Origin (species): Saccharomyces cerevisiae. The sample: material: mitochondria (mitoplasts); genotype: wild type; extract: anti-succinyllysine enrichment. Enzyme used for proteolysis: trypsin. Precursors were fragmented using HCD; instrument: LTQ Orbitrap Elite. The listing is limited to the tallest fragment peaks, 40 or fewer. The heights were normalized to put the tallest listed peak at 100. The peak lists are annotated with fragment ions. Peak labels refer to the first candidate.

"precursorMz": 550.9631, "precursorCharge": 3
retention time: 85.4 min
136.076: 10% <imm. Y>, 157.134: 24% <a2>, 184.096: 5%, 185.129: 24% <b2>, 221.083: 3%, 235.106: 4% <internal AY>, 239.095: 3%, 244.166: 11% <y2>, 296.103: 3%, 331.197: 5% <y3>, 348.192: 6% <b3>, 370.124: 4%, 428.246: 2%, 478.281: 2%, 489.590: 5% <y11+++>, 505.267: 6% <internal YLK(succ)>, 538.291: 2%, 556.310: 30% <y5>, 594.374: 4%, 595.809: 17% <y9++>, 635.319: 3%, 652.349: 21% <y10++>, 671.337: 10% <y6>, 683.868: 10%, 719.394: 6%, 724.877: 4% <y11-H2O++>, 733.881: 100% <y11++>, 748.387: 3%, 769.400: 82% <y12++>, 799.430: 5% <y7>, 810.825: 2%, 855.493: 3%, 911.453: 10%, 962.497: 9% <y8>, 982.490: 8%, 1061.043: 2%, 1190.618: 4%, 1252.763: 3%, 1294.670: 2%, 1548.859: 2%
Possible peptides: {"IAYLK(succ)YKDPQSPK": 0.99}
Mods: succinylation on K5 | Formula: C77H119N17O23 | Share of listed intensity explained: 81% | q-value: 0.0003 | Protein: Sphingolipid long chain base-responsive protein PIL1 (PIL1, P53252) | Protein positions: 153-165 | Organism: Saccharomyces cerevisiae | Order taken from the database: P9-Q10, P12-K13